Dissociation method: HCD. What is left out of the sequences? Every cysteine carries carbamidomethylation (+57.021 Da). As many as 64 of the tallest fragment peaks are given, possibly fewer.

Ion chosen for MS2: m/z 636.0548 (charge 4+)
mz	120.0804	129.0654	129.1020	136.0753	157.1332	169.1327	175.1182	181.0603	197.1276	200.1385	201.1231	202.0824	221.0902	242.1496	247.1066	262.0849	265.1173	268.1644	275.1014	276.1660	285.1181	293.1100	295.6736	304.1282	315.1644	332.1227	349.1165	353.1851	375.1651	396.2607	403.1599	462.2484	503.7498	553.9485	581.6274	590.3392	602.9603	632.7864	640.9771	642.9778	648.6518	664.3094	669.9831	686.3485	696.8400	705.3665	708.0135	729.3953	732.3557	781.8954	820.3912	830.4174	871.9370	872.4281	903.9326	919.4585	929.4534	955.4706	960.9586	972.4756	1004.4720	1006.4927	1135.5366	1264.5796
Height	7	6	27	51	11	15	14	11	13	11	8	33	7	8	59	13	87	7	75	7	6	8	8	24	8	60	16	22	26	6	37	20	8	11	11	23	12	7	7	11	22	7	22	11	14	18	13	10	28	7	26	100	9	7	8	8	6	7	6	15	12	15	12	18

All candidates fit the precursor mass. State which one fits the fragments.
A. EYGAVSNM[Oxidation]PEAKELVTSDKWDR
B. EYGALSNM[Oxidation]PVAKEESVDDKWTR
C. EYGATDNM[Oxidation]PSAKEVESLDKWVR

B
Matched b and y ions stand at 4 for A, 26 for B and 2 for C.

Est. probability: 0.99
Peak assignments: 175.1182 y1, 276.1660 y2, 462.2484 y3, 590.3392 y4, 295.6736 y4(2+), 705.3665 y5, 353.1851 y5(2+), 820.3912 y6, 919.4585 y7, 1006.4927 y8, 503.7498 y8(2+), 1135.5366 y9, 1264.5796 y10, 632.7864 y10(2+), 696.8400 y11(2+), 732.3557 y12(2+), 781.8954 y13(2+), 830.4174 y14(2+), 553.9485 y14(3+), 903.9326 y15(2+), 602.9603 y15(3+), 960.9586 y16(2+), 640.9771 y16(3+), 1004.4720 y17(2+), 669.9831 y17(3+), 293.1100 b2, 871.9370 y15-64(2+), 972.4756 y17-64(2+), 275.1014 b2-18, 332.1227 b3-18, 403.1599 b4-18, 265.1173 a2, 129.0654 GA internal, 169.1327 PV-28 internal, 197.1276 PV internal, 200.1385 AK internal, 201.1231 LS internal, 202.0824 SN internal, 221.0902 YG internal, 242.1496 GAL internal, 262.0849 NM[Oxidation] internal, 268.1644 PVA internal, 315.1644 LSN internal, 349.1165 SNM[Oxidation] internal, 396.2607 PVAK internal, 136.0753 immonium Y